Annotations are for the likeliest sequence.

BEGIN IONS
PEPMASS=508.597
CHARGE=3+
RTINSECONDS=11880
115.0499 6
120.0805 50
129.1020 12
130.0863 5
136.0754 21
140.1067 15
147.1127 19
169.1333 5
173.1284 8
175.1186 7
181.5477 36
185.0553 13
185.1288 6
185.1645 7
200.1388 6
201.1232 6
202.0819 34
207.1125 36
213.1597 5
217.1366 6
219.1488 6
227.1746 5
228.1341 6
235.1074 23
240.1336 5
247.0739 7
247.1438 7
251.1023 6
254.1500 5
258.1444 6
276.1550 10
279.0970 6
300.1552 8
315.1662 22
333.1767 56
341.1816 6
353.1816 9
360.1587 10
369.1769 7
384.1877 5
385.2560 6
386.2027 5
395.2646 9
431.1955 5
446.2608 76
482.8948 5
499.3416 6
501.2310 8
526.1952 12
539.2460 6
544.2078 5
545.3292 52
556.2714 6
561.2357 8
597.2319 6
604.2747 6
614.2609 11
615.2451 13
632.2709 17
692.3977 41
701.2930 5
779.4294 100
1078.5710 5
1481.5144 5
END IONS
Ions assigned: {"y1 +K": 147.1127, "y2 +E": 276.1550, "y3 +G": 333.1767, "y4 +L": 446.2608, "y5 +V": 545.3292, "y6 +F": 692.3977, "y7 +S": 779.4294, "y10 +DAI": 1078.5710, "b2 +SN": 202.0819, "b3 +L": 315.1662, "b5 +MD": 561.2357, "b6 +A": 632.2709, "y1-H2O": 129.1020, "y1-NH3": 130.0863, "y2-H2O": 258.1444, "b2-NH3": 185.0553, "b5-NH3": 544.2078, "b6-H2O": 614.2609, "b6-NH3": 615.2451, "a6": 604.2747, "internal-IS-CO": 173.1284, "internal-AI": 185.1288, "internal-VL-CO": 185.1645, "internal-NL-CO": 200.1388, "internal-IS": 201.1232, "internal-SF-CO": 207.1125, "internal-VL": 213.1597, "internal-FV-CO": 219.1488, "internal-NL": 228.1341, "internal-SF": 235.1074, "internal-MD": 247.0739, "internal-FV": 247.1438, "internal-DAI": 300.1552, "internal-LMD": 360.1587, "internal-LMDA": 431.1955, "immonium F": 120.0805}
Shortlist:
1. SNLMDAISFVLGEK: 0.99
Mods: none
Monoisotopic mass: 1522.7701 Da
Bonds covered: 12 of 13
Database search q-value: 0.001
Observed mass: 1522.769 Da
Order taken from the database: S1-N2

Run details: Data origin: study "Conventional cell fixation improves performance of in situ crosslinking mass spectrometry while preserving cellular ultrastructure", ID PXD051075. The study's record names Escherichia coli and Homo sapiens. Conditions of this sample: strain: A549; material: cells; treatment: no fixation; dose: 1 mM labeling reagent; time: 30 min labeling; medium: Ham's F-12K with 10% FBS. The protease here was trypsin. Which instrument and fragmentation? Orbitrap Eclipse and HCD.